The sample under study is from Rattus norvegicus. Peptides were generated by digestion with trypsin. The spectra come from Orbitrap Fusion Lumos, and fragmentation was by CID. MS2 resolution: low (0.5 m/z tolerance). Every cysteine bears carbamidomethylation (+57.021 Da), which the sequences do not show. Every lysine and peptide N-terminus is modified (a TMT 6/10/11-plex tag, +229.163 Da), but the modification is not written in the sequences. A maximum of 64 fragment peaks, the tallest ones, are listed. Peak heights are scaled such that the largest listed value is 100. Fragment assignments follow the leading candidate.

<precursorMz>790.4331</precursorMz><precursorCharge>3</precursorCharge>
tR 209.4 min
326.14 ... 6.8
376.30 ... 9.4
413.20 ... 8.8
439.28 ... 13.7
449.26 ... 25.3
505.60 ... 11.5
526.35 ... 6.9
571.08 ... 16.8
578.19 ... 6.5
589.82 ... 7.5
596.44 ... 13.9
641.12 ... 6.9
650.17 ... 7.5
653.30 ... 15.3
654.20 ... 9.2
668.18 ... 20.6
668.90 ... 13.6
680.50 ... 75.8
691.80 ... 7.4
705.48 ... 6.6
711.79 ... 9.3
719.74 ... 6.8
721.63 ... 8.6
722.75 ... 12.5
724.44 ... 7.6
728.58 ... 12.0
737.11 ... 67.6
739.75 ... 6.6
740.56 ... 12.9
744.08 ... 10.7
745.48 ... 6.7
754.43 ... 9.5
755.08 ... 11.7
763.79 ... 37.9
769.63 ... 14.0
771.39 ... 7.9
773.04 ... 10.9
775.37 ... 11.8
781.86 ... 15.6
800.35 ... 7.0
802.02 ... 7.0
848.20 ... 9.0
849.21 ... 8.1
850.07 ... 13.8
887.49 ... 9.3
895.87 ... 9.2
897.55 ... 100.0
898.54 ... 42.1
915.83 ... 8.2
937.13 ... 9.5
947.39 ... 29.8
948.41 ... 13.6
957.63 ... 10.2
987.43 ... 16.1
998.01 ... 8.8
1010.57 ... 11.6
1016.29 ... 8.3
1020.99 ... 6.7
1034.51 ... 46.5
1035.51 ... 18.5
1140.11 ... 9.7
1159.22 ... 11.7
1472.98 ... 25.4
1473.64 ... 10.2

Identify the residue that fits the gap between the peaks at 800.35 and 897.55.
The step is 97.20; proline (P) has residue mass 97.05 and matches it.

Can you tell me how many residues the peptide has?
17 residues in total.

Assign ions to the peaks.
897.55 y6, 680.50 b10 2+, 737.11 b11 2+, 1034.51 b7, 898.54 y6 M+1, 947.39 b6, 449.26 y6 2+, 668.18 y10 2+, 1035.51 b7 M+1, 653.30 y4, 596.44 y3, 850.07 b13-H2O 2+, 439.28 b2-H2O, 948.41 b6 M+1, 1010.57 y7, 376.30 y1, 887.49 b14 2+, 711.79 y11 2+, 998.01 b16 2+, 915.83 b15 2+, 800.35 y5, 578.19 y3-H2O

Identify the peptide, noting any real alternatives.
INNYNVSPVELPFGGYK [confident, 99%]

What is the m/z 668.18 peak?
The peak at m/z 668.18 comes from y10 2+, that is, the last 10 residues (PVELPFGGYK), charge 2+.

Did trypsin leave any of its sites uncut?
None present.